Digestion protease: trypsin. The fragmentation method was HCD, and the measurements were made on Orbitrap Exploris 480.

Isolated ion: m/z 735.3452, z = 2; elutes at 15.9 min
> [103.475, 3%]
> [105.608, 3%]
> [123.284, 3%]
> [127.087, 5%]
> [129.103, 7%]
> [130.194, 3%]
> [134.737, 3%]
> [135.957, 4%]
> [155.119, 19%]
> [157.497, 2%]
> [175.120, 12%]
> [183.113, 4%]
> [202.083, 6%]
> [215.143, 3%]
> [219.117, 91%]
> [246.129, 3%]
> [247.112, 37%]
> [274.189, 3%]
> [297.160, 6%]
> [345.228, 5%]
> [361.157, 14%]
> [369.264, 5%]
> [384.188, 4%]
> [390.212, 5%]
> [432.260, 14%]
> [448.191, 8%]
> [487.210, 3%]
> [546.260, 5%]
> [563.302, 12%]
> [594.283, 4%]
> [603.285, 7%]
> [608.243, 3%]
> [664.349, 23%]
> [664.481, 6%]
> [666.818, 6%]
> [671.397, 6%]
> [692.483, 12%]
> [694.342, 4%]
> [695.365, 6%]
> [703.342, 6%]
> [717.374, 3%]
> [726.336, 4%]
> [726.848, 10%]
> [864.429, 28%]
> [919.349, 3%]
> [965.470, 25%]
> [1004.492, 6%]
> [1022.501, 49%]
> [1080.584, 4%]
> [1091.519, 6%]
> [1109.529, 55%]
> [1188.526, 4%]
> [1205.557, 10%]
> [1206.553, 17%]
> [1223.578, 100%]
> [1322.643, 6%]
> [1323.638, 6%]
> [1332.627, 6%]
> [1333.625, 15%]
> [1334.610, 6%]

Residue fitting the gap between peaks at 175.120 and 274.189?
The residue mass of valine (V) is 99.068, which matches the gap of 99.069.

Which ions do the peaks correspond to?
175.120 is y1 | 274.189 is y2 | 345.228 is y3 | 432.260 is y4 | 563.302 is y5 | 664.349 is y6 | 864.429 is y8 | 1022.501 is y10 | 1109.529 is y11 | 1223.578 is y12 | 1322.643 is y13 | 247.112 is b2 | 361.157 is b3 | 448.191 is b4 | 717.374 is y7-H2O | 1004.492 is y10-H2O | 1091.519 is y11-H2O | 546.260 is y11-H2O 2+ | 1205.557 is y12-H2O | 1206.553 is y12-NH3 | 603.285 is y12-H2O 2+ | 183.113 is b2-CH4SO | 297.160 is b3-CH4SO | 384.188 is b4-CH4SO | 219.117 is a2 | 703.342 is precursor-CH4SO 2+ | 726.336 is precursor-H2O 2+ | 202.083 is int. NS | 1323.638 is y13 M+1

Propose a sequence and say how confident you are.
M[+15.9949]VNSGTEATMSAVR 0.99

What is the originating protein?
Glutamate-1-semialdehyde 2,1-aminomutase (hemL, A0A4P6HX69, Solidesulfovibrio carbinolicus), residues 111 to 124.

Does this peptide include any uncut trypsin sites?
Missed cleavages: none.

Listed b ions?
b2, b3 and b4.

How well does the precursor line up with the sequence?
With a calculated m/z of 735.3398, the error comes to +7.4 ppm.